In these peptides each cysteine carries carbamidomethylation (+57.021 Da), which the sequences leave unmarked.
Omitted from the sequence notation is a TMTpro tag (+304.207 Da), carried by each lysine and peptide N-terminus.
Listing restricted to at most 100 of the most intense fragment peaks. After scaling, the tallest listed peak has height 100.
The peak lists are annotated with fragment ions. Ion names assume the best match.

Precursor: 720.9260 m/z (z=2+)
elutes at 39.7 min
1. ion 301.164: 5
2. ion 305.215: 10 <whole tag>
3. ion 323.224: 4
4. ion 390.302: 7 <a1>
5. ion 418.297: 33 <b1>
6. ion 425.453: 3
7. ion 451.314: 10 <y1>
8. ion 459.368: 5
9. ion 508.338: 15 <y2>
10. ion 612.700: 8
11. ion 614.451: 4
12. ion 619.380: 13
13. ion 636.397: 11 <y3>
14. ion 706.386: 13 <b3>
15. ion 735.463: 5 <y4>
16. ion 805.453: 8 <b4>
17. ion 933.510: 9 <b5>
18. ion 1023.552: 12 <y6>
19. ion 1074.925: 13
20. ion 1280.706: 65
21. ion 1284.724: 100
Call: ICQVQGK
Conf.: near certain
Modifications: only the fixed ones; Formula: C50[13C]14H111N13[15N]4O17S; Monoisotopic mass: 1439.8416 Da; Precursor error: -2.9 ppm; Share of listed intensity explained: 38%; Cleavages seen: 5 of 6; Precursor neutral mass: 1439.837 Da

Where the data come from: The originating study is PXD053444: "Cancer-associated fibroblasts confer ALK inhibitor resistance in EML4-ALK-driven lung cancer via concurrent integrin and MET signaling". Biological source: Homo sapiens. The sample: run type: fraction series; extract: whole proteome (no phospho-enrichment); tmt channels: vehicle (DMSO) or ALK inhibitor (AL1), monoculture or coculture with fibroblasts, 4 replicates each; fraction: 19. The digesting enzyme was trypsin. Spectrometer: Q Exactive.